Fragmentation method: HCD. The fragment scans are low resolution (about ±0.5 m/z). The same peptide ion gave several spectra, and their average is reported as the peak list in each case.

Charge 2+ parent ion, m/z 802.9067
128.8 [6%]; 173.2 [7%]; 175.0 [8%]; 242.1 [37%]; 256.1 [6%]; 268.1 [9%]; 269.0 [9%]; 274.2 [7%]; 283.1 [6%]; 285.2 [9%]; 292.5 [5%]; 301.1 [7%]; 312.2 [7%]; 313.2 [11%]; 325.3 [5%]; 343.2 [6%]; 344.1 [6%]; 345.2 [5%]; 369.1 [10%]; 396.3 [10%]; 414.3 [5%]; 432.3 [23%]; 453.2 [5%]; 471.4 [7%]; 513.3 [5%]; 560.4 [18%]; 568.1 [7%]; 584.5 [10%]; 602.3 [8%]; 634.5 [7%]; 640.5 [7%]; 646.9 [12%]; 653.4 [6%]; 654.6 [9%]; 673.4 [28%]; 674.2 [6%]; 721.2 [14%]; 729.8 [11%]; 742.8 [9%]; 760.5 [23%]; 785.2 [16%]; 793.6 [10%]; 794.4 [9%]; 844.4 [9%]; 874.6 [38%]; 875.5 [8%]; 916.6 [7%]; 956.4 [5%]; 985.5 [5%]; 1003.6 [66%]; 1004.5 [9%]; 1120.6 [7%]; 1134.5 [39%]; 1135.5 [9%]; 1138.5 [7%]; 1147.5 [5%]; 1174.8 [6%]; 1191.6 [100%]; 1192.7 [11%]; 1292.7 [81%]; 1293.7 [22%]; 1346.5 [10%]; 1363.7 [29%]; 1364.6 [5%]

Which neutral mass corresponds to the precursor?
1603.799 Da, the result of (m/z minus 1.00728) times 2.

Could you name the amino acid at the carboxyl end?
The residue is arginine (R).

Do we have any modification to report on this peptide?
The answer is no.

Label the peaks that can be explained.
274.2 y2 +VR
345.2 y3 +A
432.3 y4 +S
560.4 y5 +Q
673.4 y6 +L
760.5 y7 +S
874.6 y8 +N
1003.6 y9 +E
1134.5 y10 +M
1191.6 y11 +G
1292.7 y12 +T
646.9 y12^2
1363.7 y13 +A
242.1 b3 +GAL
313.2 b4 +A
471.4 b6 +TG
602.3 b7 +M
985.5 y9-18
396.3 b5-18
453.2 b6-18
285.2 a4
674.2 y6 13C
875.5 y8 13C
1004.5 y9 13C
1135.5 y10 13C
1192.7 y11 13C
1293.7 y12 13C
1364.6 y13 13C

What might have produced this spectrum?
1. GALATGMENSLQSAVR - 99%